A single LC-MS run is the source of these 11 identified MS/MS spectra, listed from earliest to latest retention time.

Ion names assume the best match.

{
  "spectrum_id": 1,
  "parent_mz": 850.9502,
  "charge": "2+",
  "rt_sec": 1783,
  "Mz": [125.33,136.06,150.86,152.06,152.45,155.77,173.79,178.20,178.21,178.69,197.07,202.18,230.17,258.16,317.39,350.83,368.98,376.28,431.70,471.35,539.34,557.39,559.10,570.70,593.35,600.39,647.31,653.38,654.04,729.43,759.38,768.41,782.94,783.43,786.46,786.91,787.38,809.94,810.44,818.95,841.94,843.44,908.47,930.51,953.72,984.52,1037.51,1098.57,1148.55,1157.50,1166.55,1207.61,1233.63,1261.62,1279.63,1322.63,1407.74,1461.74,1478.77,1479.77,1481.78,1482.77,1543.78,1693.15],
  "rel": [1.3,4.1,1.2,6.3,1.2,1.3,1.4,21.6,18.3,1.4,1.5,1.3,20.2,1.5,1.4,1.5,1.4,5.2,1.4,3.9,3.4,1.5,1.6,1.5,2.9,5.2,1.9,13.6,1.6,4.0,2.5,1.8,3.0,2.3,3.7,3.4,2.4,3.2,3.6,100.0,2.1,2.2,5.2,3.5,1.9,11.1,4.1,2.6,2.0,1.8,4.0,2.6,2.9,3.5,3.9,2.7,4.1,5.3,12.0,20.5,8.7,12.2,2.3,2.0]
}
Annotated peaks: 376.28 -> y(1) +K[+229.1629], 539.34 -> y(2) +Y, 653.38 -> y(3) +N, 768.41 -> y(4) +D, 471.35 -> b(2) +K[+229.1629]L, 600.39 -> b(3) +E, 729.43 -> b(4) +E, 786.46 -> b(5) +G, 908.47 -> y(6)-CH4SO, 1037.51 -> y(7)-CH4SO, 1166.55 -> y(8)-CH4SO, 1279.63 -> y(9)-CH4SO, 984.52 -> b(7)-CH4SO, 1261.62 -> b(9)-CH4SO, 818.95 -> p-CH4SO 2+, 841.94 -> p-H2O 2+, 230.17 -> cleaved tag
Leading candidate: K[+229.1629]LEEGM[+15.9949]DNYK[+229.1629], fairly confident; [+229.1629]-KLEEGM[+15.9949]DNYK[+229.1629], doubtful
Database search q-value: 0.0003; Organism: Mus musculus

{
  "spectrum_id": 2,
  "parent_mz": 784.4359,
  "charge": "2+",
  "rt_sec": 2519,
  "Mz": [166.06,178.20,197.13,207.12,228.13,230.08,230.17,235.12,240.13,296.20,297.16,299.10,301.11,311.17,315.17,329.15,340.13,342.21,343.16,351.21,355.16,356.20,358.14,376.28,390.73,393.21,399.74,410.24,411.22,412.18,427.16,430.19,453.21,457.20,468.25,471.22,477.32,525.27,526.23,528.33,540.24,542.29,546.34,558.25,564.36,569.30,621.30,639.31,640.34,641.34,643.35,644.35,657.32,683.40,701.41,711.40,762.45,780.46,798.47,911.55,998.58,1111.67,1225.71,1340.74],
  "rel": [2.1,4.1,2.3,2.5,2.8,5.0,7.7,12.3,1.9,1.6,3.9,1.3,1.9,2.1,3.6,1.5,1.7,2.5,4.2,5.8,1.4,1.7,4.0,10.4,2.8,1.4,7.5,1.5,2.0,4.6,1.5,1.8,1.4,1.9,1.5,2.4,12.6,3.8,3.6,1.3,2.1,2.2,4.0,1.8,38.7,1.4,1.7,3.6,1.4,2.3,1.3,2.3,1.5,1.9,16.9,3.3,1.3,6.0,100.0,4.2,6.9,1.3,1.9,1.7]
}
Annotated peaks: 376.28 -> y(1) +K[+229.1629], 477.32 -> y(2) +T, 564.36 -> y(3) +S, 701.41 -> y(4) +H, 798.47 -> y(5) +P, 911.55 -> y(6) +I, 998.58 -> y(7) +S, 1111.67 -> y(8) +L, 1225.71 -> y(10) +GG, 1340.74 -> y(11) +D, 228.13 -> b(3) +GAV, 343.16 -> b(4) +D, 457.20 -> b(6) +GG, 657.32 -> b(8) +LS, 546.34 -> y(3)-H2O, 683.40 -> y(4)-H2O, 780.46 -> y(5)-H2O, 711.40 -> y(12)-H2O 2+, 639.31 -> b(8)-H2O, 315.17 -> a(4), 207.12 -> internal-PH-CO, 230.08 -> internal-DGG, 235.12 -> internal-PH, 329.15 -> internal-VDGG, 230.17 -> cleaved tag
Leading candidate: GAVDGGLSIPHSTK[+229.1629], confident
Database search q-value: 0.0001; Organism: Mus musculus

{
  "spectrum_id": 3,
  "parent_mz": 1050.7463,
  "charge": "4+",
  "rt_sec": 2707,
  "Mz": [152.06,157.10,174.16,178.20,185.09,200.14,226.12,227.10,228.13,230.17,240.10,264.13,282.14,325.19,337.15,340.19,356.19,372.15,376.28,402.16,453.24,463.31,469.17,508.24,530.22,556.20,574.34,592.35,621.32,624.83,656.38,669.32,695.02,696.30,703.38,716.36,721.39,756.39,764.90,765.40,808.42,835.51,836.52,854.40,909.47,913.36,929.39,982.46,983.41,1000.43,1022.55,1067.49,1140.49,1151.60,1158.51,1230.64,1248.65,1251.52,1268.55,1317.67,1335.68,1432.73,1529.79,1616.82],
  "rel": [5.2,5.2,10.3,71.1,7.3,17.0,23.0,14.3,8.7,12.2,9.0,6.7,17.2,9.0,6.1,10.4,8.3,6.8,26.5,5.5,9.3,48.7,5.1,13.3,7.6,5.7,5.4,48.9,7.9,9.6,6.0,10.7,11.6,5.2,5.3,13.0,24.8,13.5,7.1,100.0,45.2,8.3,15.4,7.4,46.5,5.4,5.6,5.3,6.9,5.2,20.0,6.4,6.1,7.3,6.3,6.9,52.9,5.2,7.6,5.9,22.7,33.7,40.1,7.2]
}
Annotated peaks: 376.28 -> y(1) +K[+229.1629], 463.31 -> y(2) +S, 592.35 -> y(3) +E, 721.39 -> y(4) +E, 808.42 -> y(5) +S, 909.47 -> y(6) +T, 1022.55 -> y(7) +L, 1151.60 -> y(8) +E, 1248.65 -> y(9) +P, 624.83 -> y(9) 2+, 1335.68 -> y(10) +S, 1432.73 -> y(11) +P, 1529.79 -> y(12) +P, 765.40 -> y(12) 2+, 1616.82 -> y(13) +S, 228.13 -> b(2) +NI, 356.19 -> b(3) +Q, 929.39 -> b(8), 1000.43 -> b(9) +A, 1158.51 -> b(11) +GT, 574.34 -> y(3)-H2O, 703.38 -> y(4)-H2O, 1230.64 -> y(9)-H2O, 1317.67 -> y(10)-H2O, 756.39 -> y(12)-H2O 2+, 696.30 -> b(6)-NH3, 983.41 -> b(9)-NH3, 1140.49 -> b(11)-H2O, 1268.55 -> b(12)-H2O, 200.14 -> a(2), 157.10 -> internal-SP-CO, 185.09 -> internal-SP, 226.12 -> internal-QP, 227.10 -> internal-PE, 264.13 -> internal-SPP-H2O, 282.14 -> internal-SPP, 325.19 -> internal-PQV, 340.19 -> internal-PEL, 372.15 -> internal-QQD, 402.16 -> internal-NSEA, 453.24 -> internal-QPQV, 508.24 -> internal-PPSPE, 621.32 -> internal-PPSPEL, 669.32 -> internal-PQVQTD, 230.17 -> cleaved tag
Leading candidate: NIQQDNSEAGTQPQVQTDGQQTSQSPPSPELTSEESK[+229.1629], confident
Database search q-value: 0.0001; Organism: Mus musculus

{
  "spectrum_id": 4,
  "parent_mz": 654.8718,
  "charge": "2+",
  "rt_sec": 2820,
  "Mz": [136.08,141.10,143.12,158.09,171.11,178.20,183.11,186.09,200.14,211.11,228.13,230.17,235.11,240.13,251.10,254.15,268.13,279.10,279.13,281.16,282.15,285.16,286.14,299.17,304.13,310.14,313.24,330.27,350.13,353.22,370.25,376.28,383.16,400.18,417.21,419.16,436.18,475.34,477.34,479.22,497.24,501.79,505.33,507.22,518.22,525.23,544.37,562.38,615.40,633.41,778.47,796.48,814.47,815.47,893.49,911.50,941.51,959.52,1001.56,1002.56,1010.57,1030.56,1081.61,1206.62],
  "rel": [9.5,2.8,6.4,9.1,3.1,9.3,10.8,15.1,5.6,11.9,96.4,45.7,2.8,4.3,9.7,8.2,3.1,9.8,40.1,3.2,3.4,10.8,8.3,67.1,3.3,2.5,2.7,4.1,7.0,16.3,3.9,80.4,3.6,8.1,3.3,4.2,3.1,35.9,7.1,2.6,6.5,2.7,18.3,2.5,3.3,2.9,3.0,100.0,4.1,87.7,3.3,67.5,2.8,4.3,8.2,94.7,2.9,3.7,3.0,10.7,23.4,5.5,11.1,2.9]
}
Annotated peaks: 376.28 -> y(1) +K[+229.1629], 475.34 -> y(2) +V, 562.38 -> y(3) +S, 633.41 -> y(4) +A, 796.48 -> y(5) +Y, 911.50 -> y(6) +D, 1010.57 -> y(7) +V, 1081.61 -> y(8) +A, 228.13 -> b(2) +IN, 299.17 -> b(3) +A, 544.37 -> y(3)-H2O, 615.40 -> y(4)-H2O, 778.47 -> y(5)-H2O, 893.49 -> y(6)-H2O, 211.11 -> b(2)-NH3, 281.16 -> b(3)-H2O, 282.15 -> b(3)-NH3, 200.14 -> a(2), 143.12 -> internal-AV-CO, 158.09 -> internal-NA-CO, 171.11 -> internal-AV, 186.09 -> internal-NA, 235.11 -> internal-YA, 251.10 -> internal-DY-CO, 279.10 -> internal-DY, 285.16 -> internal-NAV, 286.14 -> internal-AVD, 350.13 -> internal-DYA, 400.18 -> internal-NAVD, 136.08 -> Imm-Y, 230.17 -> cleaved tag
Leading candidate: INAVDYASVK[+229.1629], confident
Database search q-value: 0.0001; Organism: Mus musculus

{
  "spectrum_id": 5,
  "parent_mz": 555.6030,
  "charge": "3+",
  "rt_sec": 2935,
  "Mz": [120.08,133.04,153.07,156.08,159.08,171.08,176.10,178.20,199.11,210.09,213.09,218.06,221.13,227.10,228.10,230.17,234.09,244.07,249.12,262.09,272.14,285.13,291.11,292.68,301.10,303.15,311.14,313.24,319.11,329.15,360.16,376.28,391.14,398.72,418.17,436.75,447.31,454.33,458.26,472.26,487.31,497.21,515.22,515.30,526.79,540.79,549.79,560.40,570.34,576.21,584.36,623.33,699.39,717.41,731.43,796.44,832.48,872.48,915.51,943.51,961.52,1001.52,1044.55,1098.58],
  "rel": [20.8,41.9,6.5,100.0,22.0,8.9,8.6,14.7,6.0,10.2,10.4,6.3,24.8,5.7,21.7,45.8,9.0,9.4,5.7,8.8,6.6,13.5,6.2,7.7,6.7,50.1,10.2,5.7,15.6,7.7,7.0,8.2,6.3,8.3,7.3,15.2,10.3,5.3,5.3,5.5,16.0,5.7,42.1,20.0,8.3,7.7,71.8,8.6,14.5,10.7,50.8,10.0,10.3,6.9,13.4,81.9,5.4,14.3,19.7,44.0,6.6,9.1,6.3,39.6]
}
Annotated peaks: 156.08 -> y(1) +H, 303.15 -> y(2) +F, 418.17 -> y(3) +D, 515.22 -> y(4) +P, 872.48 -> y(5) +K[+229.1629], 436.75 -> y(5) 2+, 1001.52 -> y(6) +E, 1098.58 -> y(7) +P, 549.79 -> y(7) 2+, 623.33 -> y(8) 2+ +F, 159.08 -> b(2) +TG, 319.11 -> b(3) +C[+57.0215], 285.13 -> y(2)-H2O, 497.21 -> y(4)-H2O, 540.79 -> y(7)-H2O 2+, 301.10 -> b(3)-H2O, 291.11 -> a(3), 360.16 -> internal-PDF, 570.34 -> internal-K[+229.1629]PD, 584.36 -> internal-PEK[+229.1629], 699.39 -> internal-EK[+229.1629]PD, 717.41 -> internal-K[+229.1629]PDF, 731.43 -> internal-FPEK[+229.1629], 796.44 -> internal-PEK[+229.1629]PD, 943.51 -> internal-PEK[+229.1629]PDF, 120.08 -> Imm-F, 133.04 -> Imm-C(cam), 230.17 -> cleaved tag
Leading candidate: TGC[+57.0215]TFPEK[+229.1629]PDFH, confident
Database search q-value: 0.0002; Organism: Mus musculus

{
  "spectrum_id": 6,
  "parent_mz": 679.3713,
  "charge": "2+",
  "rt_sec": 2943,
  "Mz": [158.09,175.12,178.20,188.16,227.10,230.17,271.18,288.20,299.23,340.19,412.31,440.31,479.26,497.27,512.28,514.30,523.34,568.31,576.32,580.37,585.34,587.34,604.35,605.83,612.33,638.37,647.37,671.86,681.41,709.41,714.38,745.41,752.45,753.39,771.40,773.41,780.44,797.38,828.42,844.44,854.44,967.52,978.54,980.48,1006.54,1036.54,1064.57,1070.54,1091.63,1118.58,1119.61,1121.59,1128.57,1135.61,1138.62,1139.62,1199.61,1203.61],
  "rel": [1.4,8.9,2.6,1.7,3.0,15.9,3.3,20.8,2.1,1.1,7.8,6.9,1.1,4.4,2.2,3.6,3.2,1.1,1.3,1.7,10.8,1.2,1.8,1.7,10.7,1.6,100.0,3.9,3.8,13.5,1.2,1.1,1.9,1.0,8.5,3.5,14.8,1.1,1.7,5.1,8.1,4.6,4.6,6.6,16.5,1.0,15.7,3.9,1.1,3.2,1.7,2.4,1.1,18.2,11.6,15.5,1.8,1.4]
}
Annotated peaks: 175.12 -> y(1) +R, 288.20 -> y(2) +L, 514.30 -> y(4) +PE, 585.34 -> y(5) +A, 714.38 -> y(6) +E, 771.40 -> y(7) +G, 440.31 -> b(2) +[+229.1629]-PL, 587.34 -> b(3) +M[+15.9949], 773.41 -> b(5) +GE, 844.44 -> b(6) +A, 1070.54 -> b(8) +PE, 158.09 -> y(1)-NH3, 271.18 -> y(2)-NH3, 497.27 -> y(4)-NH3, 568.31 -> y(5)-NH3, 753.39 -> y(7)-H2O, 854.44 -> y(8)-CH4SO, 967.52 -> y(9)-CH4SO, 523.34 -> b(3)-CH4SO, 580.37 -> b(4)-CH4SO, 709.41 -> b(5)-CH4SO, 780.44 -> b(6)-CH4SO, 1006.54 -> b(8)-CH4SO, 299.23 -> a(1), 412.31 -> a(2), 745.41 -> a(5), 647.37 -> p-CH4SO 2+, 340.19 -> internal-PEL, 230.17 -> cleaved tag
Leading candidate: [+229.1629]-PLM[+15.9949]GEAPELR, confident
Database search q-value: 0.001; Organism: Mus musculus

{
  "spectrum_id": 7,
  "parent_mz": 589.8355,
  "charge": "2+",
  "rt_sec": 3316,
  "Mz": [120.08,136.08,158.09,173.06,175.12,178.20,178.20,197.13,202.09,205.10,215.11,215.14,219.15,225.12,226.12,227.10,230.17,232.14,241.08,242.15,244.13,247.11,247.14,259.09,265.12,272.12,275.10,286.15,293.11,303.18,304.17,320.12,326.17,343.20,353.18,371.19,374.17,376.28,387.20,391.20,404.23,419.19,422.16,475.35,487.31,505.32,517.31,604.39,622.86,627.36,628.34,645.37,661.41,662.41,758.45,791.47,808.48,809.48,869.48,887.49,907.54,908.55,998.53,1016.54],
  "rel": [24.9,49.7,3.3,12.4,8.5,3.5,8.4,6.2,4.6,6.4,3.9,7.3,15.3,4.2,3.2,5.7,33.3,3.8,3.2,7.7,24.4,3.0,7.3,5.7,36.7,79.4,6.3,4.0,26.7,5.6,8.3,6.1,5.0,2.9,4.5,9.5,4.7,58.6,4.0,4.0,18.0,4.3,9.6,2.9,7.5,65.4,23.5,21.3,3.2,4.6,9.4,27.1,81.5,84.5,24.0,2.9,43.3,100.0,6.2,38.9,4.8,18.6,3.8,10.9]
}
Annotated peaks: 376.28 -> y(1) +K[+229.1629], 505.32 -> y(2) +E, 604.39 -> y(3) +V, 661.41 -> y(4) +G, 808.48 -> y(5) +F, 907.54 -> y(6) +V, 173.06 -> b(2) +DG, 272.12 -> b(3) +V, 371.19 -> b(4) +V, 487.31 -> y(2)-H2O, 353.18 -> b(4)-H2O, 244.13 -> a(3), 343.20 -> a(4), 304.17 -> internal-VFG, 120.08 -> Imm-F, 230.17 -> cleaved tag
Leading candidate: DGVVFGVEK[+229.1629], confident
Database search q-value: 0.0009; Organism: Mus musculus

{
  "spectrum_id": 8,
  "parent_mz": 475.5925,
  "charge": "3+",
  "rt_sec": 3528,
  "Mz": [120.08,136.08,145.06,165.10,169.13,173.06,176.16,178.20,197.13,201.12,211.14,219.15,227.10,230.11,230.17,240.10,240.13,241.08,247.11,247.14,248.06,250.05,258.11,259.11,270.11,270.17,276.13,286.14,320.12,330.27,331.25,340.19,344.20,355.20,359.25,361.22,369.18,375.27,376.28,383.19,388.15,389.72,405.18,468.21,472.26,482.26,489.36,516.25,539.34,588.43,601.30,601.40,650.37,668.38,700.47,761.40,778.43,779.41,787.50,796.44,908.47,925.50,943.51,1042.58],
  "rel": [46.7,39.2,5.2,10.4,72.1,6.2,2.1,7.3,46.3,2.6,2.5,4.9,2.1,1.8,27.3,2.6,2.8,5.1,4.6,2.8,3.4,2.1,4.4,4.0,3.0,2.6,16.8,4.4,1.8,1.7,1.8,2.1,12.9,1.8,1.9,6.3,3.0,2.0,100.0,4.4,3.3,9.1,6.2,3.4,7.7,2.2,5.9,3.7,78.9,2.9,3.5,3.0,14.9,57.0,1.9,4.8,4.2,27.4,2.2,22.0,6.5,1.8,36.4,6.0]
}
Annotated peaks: 376.28 -> y(1) +K[+229.1629], 539.34 -> y(2) +Y, 270.17 -> y(2) 2+, 668.38 -> y(3) +E, 796.44 -> y(4) +Q, 943.51 -> y(5) +F, 472.26 -> y(5) 2+, 1042.58 -> y(6) +V, 173.06 -> b(2) +GD, 286.14 -> b(3) +I, 383.19 -> b(4) +P, 482.26 -> b(5) +V, 359.25 -> y(1)-NH3, 650.37 -> y(3)-H2O, 778.43 -> y(4)-H2O, 779.41 -> y(4)-NH3, 389.72 -> y(4)-H2O 2+, 925.50 -> y(5)-H2O, 145.06 -> a(2), 355.20 -> a(4), 169.13 -> internal-PV-CO, 197.13 -> internal-PV, 211.14 -> internal-IP, 219.15 -> internal-VF-CO, 230.11 -> internal-QE-CO, 240.10 -> internal-QE-H2O, 247.14 -> internal-VF, 258.11 -> internal-QE, 276.13 -> internal-FQ, 344.20 -> internal-PVF, 405.18 -> internal-FQE, 601.30 -> internal-PVFQE, 120.08 -> Imm-F, 136.08 -> Imm-Y, 230.17 -> cleaved tag
Leading candidate: GDIPVFQEYK[+229.1629], confident
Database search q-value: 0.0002; Organism: Mus musculus

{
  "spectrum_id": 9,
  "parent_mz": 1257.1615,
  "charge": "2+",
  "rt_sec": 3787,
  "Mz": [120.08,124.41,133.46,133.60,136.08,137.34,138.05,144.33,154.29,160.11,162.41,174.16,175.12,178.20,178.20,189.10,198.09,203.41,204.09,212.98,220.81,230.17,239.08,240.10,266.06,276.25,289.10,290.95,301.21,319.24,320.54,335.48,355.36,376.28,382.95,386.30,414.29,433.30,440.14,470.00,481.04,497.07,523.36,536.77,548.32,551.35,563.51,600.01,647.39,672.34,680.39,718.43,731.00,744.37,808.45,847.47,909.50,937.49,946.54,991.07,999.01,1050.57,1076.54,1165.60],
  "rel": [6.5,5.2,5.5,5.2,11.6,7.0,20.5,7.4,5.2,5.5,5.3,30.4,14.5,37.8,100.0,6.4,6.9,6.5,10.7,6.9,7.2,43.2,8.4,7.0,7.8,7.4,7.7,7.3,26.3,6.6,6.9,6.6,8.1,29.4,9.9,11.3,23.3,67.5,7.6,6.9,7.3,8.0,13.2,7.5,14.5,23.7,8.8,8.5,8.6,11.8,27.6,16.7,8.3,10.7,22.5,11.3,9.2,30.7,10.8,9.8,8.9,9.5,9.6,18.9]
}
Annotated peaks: 376.28 -> y(1) +K[+229.1629], 433.30 -> y(2) +G, 548.32 -> y(3) +D, 647.39 -> y(4) +V, 718.43 -> y(5) +A, 847.47 -> y(6) +E, 946.54 -> y(7) +V, 301.21 -> b(1) +[+229.1629]-A, 414.29 -> b(2) +L, 551.35 -> b(3) +H, 680.39 -> b(4) +E, 808.45 -> b(5) +Q, 937.49 -> b(6) +E, 1050.57 -> b(7) +I, 1165.60 -> b(8) +D, 386.30 -> a(2), 523.36 -> a(3), 909.50 -> a(6), 230.17 -> cleaved tag
Leading candidate: [+229.1629]-ALHEQEIDC[+57.0215]QLVEAVDGK[+229.1629] selected as M+1, confident
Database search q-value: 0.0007; Organism: Mus musculus

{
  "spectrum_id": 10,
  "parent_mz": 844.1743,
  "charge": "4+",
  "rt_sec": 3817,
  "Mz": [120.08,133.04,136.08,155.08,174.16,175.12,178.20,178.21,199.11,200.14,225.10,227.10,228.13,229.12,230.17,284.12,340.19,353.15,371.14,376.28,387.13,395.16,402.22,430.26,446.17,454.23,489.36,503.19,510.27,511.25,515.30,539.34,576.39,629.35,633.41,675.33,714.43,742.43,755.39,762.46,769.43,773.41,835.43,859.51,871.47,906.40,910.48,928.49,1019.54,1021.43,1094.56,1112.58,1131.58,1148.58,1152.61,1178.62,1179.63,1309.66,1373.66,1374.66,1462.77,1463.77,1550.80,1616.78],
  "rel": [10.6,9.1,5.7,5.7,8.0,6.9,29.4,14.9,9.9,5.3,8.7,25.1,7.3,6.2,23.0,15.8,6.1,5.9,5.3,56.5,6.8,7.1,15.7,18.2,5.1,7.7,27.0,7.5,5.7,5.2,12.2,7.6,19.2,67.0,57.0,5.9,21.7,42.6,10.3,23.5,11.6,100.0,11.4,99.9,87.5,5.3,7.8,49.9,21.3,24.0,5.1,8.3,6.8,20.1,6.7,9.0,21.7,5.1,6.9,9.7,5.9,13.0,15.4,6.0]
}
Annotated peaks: 376.28 -> y(1) +K[+229.1629], 489.36 -> y(2) +L, 576.39 -> y(3) +S, 633.41 -> y(4) +G, 762.46 -> y(5) +E, 859.51 -> y(6) +P, 430.26 -> y(6) 2+, 1019.54 -> y(7) +C[+57.0215], 510.27 -> y(7) 2+, 1148.58 -> y(8) +E, 402.22 -> b(2) +[+229.1629]-GD, 515.30 -> b(3) +I, 629.35 -> b(4) +N, 742.43 -> b(5) +I, 871.47 -> b(6) +E, 928.49 -> b(7) +G, 1112.58 -> b(9) +PS, 1373.66 -> b(11) +M[+15.9949]N, 910.48 -> b(7)-H2O, 1094.56 -> b(9)-H2O, 1309.66 -> b(11)-CH4SO, 714.43 -> a(5), 155.08 -> internal-GP, 199.11 -> internal-PE-CO, 200.14 -> internal-IN-CO, 227.10 -> internal-PE, 228.13 -> internal-IN, 229.12 -> internal-DI, 284.12 -> internal-EGP, 340.19 -> internal-PEL, 387.13 -> internal-EC[+57.0215]P, 446.17 -> internal-PSM[+15.9949]N, 454.23 -> internal-PELN, 503.19 -> internal-NVEC[+57.0215], 133.04 -> Imm-C(cam), 230.17 -> cleaved tag, 1374.66 -> b(11) iso1
Leading candidate: [+229.1629]-GDINIEGPSM[+15.9949]NIEGPELNVEC[+57.0215]PEGSLK[+229.1629] selected as M+1, confident
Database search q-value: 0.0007; Organism: Mus musculus

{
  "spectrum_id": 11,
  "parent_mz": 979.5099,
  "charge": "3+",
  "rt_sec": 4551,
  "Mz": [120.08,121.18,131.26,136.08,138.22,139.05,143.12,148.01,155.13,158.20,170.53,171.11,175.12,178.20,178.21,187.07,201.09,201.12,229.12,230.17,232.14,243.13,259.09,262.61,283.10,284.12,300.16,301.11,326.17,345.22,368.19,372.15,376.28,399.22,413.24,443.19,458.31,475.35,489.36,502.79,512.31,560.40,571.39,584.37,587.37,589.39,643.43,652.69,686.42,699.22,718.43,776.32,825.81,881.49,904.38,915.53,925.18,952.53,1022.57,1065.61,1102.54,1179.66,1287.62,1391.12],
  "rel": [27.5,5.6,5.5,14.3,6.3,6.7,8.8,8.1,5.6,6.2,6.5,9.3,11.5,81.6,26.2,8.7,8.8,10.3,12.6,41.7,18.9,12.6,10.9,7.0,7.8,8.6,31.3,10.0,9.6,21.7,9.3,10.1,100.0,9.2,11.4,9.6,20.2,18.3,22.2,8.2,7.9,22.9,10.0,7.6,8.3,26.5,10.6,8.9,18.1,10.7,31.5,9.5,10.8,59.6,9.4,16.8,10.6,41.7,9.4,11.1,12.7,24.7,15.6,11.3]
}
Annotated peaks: 376.28 -> y(1) +K[+229.1629], 475.35 -> y(2) +V, 589.39 -> y(3) +N, 718.43 -> y(4) +E, 881.49 -> y(5) +Y, 952.53 -> y(6) +A, 1065.61 -> y(7) +L, 1179.66 -> y(8) +N, 171.11 -> b(2) +VA, 300.16 -> b(3) +E, 399.22 -> b(4) +V, 512.31 -> b(5) +L, 1102.54 -> b(11), 1287.62 -> b(13) +NA, 143.12 -> a(2), 187.07 -> internal-DA, 201.09 -> internal-AE, 201.12 -> internal-EV-CO, 229.12 -> internal-EV, 243.13 -> internal-IE, 259.09 -> internal-EE, 301.11 -> internal-DAN, 372.15 -> internal-ADAN, 413.24 -> internal-AEVL, 120.08 -> Imm-F, 136.08 -> Imm-Y, 230.17 -> cleaved tag
Leading candidate: VAEVLFDAADANAIEEVNLAYENVK[+229.1629], confident
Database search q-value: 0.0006; Organism: Mus musculus

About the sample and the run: The sample was prepared from Mus musculus. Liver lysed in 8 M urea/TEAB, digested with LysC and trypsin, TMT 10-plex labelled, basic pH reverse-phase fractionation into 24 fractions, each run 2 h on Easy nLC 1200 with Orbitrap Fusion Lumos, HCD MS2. Experimental condition: run type: fraction series; material: liver; genotype: Hlcs floxed; time: 24 h fasted; tmt mix: eGFP-injected control and iCre-injected Hlcs liver knockout; fraction: 18. The digesting enzyme was trypsin. The fragmentation method was HCD, and the measurements were made on Orbitrap Fusion Lumos.